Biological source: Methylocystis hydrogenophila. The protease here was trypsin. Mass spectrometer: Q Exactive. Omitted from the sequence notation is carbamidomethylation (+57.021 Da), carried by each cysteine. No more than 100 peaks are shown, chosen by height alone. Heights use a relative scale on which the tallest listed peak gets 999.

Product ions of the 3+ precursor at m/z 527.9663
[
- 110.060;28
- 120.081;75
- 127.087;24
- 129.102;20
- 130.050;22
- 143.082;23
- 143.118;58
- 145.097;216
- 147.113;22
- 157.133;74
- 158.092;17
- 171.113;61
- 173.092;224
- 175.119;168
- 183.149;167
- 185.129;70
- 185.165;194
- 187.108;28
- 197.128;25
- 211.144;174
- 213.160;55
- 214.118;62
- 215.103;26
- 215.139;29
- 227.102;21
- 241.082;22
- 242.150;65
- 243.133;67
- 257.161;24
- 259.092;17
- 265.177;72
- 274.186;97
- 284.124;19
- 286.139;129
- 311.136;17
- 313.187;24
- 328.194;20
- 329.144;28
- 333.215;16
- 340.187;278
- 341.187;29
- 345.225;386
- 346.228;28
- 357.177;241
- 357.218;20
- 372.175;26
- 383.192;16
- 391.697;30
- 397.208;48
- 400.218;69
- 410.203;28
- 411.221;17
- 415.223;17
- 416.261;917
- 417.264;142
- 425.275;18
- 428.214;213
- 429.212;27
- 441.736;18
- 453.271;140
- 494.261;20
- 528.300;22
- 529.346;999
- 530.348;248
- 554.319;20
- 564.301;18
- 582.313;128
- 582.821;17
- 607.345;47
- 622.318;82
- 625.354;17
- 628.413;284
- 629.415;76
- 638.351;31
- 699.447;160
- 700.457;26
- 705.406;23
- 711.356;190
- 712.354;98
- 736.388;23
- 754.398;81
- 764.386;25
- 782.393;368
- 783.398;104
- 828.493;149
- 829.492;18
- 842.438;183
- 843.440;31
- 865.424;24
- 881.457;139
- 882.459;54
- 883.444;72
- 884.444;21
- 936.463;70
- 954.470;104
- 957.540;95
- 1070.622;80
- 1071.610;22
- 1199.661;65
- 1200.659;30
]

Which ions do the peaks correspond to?
int AA = 143.082, int AV-CO = 143.118, a2 = 145.097, int LA-CO = 157.133, y1-NH3 = 158.092, int AV = 171.113, b2 = 173.092, y1 = 175.119, int PL-CO = 183.149, int LA = 185.129, int VL-CO = 185.165, int PL = 211.144, int VL = 213.160, int LE-CO = 215.139, int EE-H2O = 241.082, a3 = 242.150, int LE = 243.133, y2-NH3 = 257.161, int EE = 259.092, y5++ = 265.177, y2 = 274.186, y3-NH3 = 328.194, int PLE = 340.187, int PLE isotope = 341.187, y3 = 345.225, y3 isotope = 346.228, int ELE = 372.175, y4 = 416.261, y4 isotope = 417.264, int PLEL = 453.271, b5-H2O = 494.261, int PLELE = 582.313, b6-H2O = 607.345, b6 = 625.354, y6 = 628.413, y6 isotope = 629.415, y7 = 699.447, y13++ = 705.406, int PLELEE = 711.356, int PLELEE isotope = 712.354, b7-H2O = 736.388, b7 = 754.398, y8 = 828.493, y8 isotope = 829.492, b8-H2O = 865.424, b8 = 883.444, b8 isotope = 884.444, b9-H2O = 936.463, b9 = 954.470, y9 = 957.540, y10 = 1070.622, y11 = 1199.661, y11 isotope = 1200.659

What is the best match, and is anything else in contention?
ATPLELEEAVLAAVR, probability 99%

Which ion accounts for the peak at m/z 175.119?
Identity of m/z 175.119: y1 - the last residue (R), charge 1+.

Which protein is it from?
UDP-N-acetylmuramoyl-tripeptide--D-alanyl-D-alanine ligase (murF, A0ABX6EK33, Methylocystis rosea), residues 426 to 440.